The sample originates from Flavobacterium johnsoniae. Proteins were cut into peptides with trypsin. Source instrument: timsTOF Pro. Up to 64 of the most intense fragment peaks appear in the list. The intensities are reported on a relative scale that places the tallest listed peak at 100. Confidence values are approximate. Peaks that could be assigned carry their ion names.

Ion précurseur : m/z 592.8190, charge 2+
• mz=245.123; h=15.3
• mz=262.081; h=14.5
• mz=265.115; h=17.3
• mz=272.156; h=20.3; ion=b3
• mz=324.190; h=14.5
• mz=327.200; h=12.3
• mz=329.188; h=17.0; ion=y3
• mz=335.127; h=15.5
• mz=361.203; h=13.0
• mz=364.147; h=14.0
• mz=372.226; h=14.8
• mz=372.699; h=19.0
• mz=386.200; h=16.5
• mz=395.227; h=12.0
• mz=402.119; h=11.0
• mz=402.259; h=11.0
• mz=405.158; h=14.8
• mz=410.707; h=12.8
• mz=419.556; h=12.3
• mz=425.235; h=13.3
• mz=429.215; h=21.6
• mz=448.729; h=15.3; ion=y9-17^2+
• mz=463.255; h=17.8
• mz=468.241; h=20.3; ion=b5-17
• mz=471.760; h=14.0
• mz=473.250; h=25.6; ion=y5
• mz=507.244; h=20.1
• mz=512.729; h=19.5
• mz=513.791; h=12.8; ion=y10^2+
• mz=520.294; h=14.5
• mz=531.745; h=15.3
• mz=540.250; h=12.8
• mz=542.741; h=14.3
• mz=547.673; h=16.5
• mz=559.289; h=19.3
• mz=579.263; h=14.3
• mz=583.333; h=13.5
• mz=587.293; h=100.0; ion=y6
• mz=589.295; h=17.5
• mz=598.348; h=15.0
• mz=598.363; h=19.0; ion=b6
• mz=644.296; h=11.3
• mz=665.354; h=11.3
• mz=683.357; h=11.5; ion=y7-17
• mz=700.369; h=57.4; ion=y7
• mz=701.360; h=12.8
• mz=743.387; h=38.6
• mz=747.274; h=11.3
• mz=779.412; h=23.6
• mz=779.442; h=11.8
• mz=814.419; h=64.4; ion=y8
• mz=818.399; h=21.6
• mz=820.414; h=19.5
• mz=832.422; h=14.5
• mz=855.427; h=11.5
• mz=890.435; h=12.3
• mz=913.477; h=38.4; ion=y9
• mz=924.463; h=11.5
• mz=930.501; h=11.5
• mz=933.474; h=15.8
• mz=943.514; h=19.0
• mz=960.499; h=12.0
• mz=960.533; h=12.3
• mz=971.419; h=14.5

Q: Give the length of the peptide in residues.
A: Length: 12 residues.

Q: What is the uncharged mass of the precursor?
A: The m/z less the proton mass (1.00728), all multiplied by 2, is 1183.623 Da.

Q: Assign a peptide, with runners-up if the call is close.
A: SALVNINGSPGR
ID confidence: 90%

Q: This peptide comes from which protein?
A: Iron complex outermembrane recepter protein (SAMN05444388_101451, A0A1M5GK54), residues 123 to 134 (other genes whose proteins hold it: 1).

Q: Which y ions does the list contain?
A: y3, y5, y6, y7, y8, y9 and y10.

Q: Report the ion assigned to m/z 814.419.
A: For m/z 814.419, the assignment is y8: the last 8 residues (NINGSPGR), charge 1+.

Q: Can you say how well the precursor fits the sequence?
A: The m/z calculates to 592.8227, so the error is -6.3 ppm.